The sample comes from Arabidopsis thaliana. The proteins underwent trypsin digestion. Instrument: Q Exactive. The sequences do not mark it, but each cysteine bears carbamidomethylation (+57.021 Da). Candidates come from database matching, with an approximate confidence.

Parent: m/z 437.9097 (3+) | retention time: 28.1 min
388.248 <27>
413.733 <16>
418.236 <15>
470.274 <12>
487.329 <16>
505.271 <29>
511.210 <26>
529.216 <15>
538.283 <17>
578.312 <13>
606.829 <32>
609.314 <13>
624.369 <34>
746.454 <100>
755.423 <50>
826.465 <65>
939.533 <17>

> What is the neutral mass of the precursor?
That works out to 1310.707 Da: (m/z − 1.00728) × 3.

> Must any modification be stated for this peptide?
Negative.

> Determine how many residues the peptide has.
Number of residues: 13.

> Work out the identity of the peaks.
388.25,y4
487.33,y5
755.42,y7
826.47,y8
413.73,y8^2+
939.53,y9
470.27,y9^2+
578.31,y11^2+
606.83,y12^2+

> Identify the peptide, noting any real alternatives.
VGSELAMHVVAAK
Probability: 0.99

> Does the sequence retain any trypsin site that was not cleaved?
No missed cleavages.

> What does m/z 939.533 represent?
The annotation at m/z 939.533 is y9, which stands for the last 9 residues (LAMHVVAAK), charge 1+.

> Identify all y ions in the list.
y4, y5, y7, y8, y9, y11 and y12.

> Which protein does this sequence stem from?
Elongation factor Ts, mitochondrial (EFTS, Q5XF75), residues 275 to 287.